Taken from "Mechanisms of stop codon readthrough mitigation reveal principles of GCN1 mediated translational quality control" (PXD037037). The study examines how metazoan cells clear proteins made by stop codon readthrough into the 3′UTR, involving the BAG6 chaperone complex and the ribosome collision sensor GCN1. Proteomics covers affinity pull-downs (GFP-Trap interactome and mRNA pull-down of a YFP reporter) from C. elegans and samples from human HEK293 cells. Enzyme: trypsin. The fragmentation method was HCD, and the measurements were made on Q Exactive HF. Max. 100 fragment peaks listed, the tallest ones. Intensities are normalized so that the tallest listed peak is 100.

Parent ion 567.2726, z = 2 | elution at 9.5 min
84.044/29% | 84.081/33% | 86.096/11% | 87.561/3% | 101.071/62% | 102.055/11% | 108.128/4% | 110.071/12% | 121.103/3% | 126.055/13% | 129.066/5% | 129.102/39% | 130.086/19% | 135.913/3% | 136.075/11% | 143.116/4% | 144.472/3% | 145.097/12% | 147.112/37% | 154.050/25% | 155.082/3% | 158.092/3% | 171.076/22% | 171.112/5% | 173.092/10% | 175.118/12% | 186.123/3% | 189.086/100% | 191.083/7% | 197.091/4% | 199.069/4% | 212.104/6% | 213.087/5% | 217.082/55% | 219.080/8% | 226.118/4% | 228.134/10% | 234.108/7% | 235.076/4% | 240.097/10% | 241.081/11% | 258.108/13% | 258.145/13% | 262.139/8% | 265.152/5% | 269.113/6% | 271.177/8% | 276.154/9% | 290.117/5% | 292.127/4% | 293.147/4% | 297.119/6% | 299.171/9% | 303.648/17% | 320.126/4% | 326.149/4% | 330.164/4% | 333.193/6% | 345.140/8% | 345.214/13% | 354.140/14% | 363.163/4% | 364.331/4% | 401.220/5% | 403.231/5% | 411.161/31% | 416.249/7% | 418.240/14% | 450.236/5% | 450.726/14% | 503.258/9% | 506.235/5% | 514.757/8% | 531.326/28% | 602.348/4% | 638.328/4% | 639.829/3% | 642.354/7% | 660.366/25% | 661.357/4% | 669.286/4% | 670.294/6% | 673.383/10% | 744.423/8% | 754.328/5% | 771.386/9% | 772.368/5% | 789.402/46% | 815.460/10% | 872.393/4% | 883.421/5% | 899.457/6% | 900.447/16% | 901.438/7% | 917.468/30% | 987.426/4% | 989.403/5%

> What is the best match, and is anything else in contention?
SEQEELRDK
Match confidence: 99%

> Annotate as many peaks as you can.
147.112 (y1); 262.139 (y2); 418.240 (y3); 531.326 (y4); 660.366 (y5); 789.402 (y6); 917.468 (y7); 217.082 (b2); 345.140 (b3); 129.102 (y1-H2O); 130.086 (y1-NH3); 642.354 (y5-H2O); 899.457 (y7-H2O); 900.447 (y7-NH3); 450.236 (y7-H2O(2+)); 450.726 (y7-NH3(2+)); 514.757 (y8-H2O(2+)); 199.069 (b2-H2O); 189.086 (a2); 84.044 (E-H2O immonium); 84.081 (K-NH3 immonium); 86.096 (L/I immonium); 101.071 (Q immonium); 102.055 (E immonium)

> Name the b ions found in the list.
b2 and b3.